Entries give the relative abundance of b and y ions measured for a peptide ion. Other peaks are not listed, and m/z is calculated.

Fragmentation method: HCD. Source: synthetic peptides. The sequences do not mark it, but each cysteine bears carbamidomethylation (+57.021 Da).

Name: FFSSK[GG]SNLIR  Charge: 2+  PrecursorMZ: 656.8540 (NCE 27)
175.119   110 y1
288.203   60 y2
295.144   280 b2
382.176   90 b3
466.270   70 y7^2+
509.786   410 y8^2+
515.330   70 y4
583.320   240 y9^2+
602.362   260 y5
844.500   130 y6
931.532   310 y7
1018.564   999 y8

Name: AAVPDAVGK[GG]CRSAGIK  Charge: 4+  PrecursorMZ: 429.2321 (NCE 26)
143.081   80 b2
147.113   40 y1
242.150   40 b3
345.191   20 y8^3+
364.198   10 y9^3+
396.213   20 y7^2+
397.221   30 y10^3+
454.230   10 b5
491.593   999 y13^3+
517.282   40 y8^2+
524.616   110 y14^3+
525.267   100 b6
545.793   470 y9^2+
595.327   110 y10^2+
630.846   170 y11^2+
663.833   30 b12^2+
688.359   250 y12^2+
736.886   190 y13^2+

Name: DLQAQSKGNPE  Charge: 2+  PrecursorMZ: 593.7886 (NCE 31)
148.060   240 y1
229.118   180 b2
245.113   999 y2
316.156   50 y6^2+
357.177   230 b3
428.214   110 b4
479.733   60 y9^2+
520.262   80 b10^2+
544.273   160 y5
631.305   220 y6
759.363   120 y7
830.400   300 y8
942.464   270 b9

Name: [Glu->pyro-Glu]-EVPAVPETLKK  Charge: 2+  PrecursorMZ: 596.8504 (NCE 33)
147.113   30 y1
211.108   10 b2
275.208   60 y2
308.160   360 b3
358.221   30 y6^2+
379.198   390 b4
388.292   20 y3
407.755   30 y7^2+
478.266   30 b5
489.340   60 y4
491.800   360 y9^2+
618.382   20 y5
715.435   999 y6
814.503   100 y7
885.540   80 y8
982.593   30 y9

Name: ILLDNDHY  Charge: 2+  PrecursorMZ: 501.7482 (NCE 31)
227.175   330 b2
319.140   340 y2
434.167   50 y3
548.210   140 y4
663.237   340 y5
776.321   999 y6
889.405   360 y7

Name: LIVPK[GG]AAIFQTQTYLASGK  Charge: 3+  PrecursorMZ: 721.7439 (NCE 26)
204.134   20 y2
227.175   509 b2
291.166   50 y3
326.244   130 b3
362.203   40 y4
475.287   30 y5
484.756   20 y9^2+
622.320   30 y11^2+
638.351   50 y6
739.398   100 y7
867.457   80 y8
870.968   20 y15^2+
919.494   999 y16^2+
968.505   150 y9
969.028   360 y17^2+
1025.570   10 y18^2+
1067.661   10 b9
1096.563   60 y10
1243.632   60 y11
1356.716   10 y12
1498.790   20 y14

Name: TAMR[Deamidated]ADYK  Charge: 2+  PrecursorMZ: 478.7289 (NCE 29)
147.113   360 y1
173.092   999 b2
310.176   899 y2
392.687   100 y6^2+
425.203   120 y3
496.240   889 y4
653.325   250 y5
784.366   639 y6
855.403   80 y7

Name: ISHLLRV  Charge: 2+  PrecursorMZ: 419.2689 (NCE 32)
118.086   20 y1
201.123   60 b2
274.187   60 y2
319.211   999 y5^2+
338.182   180 b3
360.729   30 b6^2+
362.727   669 y6^2+
387.271   350 y3
451.266   40 b4
500.355   969 y4
637.414   370 y5
724.446   470 y6

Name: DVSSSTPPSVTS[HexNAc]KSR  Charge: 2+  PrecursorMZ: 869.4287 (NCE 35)
175.119   20 y1
215.103   240 b2
302.135   110 b3
389.167   20 b4
532.783   50 y8^2+
581.309   370 y9^2+
680.357   20 y4
781.405   80 y5
880.473   20 y6
967.505   60 y7
1064.558   190 y8
1161.611   999 y9
1262.659   90 y10
1349.691   60 y11
1436.723   20 y12

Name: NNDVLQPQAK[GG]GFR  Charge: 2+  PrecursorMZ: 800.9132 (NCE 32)
175.119   50 y1
229.093   130 b2
344.120   440 b3
379.209   40 y3
443.188   190 b4
459.251   30 y7^2+
556.273   50 b5
621.347   20 y4
692.384   30 y5
820.442   20 y6
917.495   999 y7
1045.554   290 y8
1158.638   330 y9
1257.706   50 y10
1372.733   30 y11